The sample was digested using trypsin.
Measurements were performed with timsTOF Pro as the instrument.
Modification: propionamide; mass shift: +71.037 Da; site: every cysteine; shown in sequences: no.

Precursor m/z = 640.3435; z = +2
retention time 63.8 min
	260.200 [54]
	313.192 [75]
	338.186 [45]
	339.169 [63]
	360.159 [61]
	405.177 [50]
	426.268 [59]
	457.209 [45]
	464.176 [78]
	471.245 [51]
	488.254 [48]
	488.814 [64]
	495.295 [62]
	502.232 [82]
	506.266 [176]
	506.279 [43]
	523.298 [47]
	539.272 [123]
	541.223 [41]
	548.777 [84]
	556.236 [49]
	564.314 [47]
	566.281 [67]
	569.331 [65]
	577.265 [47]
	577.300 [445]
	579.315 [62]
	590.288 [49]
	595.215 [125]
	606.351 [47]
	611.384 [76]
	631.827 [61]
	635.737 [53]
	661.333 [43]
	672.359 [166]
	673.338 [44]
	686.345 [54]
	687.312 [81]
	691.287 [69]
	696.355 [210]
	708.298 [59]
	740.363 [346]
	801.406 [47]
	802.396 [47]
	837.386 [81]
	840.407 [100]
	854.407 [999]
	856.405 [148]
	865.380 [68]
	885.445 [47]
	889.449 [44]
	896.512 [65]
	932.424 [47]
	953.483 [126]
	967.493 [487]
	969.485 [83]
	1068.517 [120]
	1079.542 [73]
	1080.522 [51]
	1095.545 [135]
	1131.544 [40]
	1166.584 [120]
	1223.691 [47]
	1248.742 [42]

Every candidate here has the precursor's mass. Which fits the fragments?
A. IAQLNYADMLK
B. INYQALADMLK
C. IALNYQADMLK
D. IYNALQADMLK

Answer: A, IAQLNYADMLK. Series b and y, matched ions: 11 for A, 6 for B, 6 for C and 5 for D.

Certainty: 99%
Matched peaks: {"y2": 260.200, "b3": 313.192, "int(DML)": 360.159, "b4": 426.268, "int(NYAD)": 464.176, "y4-H2O": 488.254, "y4": 506.266, "b5-NH3": 523.298, "y9-H2O++": 539.272, "y5": 577.300, "precursor-NH3++": 631.827, "b6-NH3": 686.345, "y6": 740.363, "y7-NH3": 837.386, "y7": 854.407, "b8": 889.449, "y8": 967.493, "y9": 1095.545, "y10": 1166.584}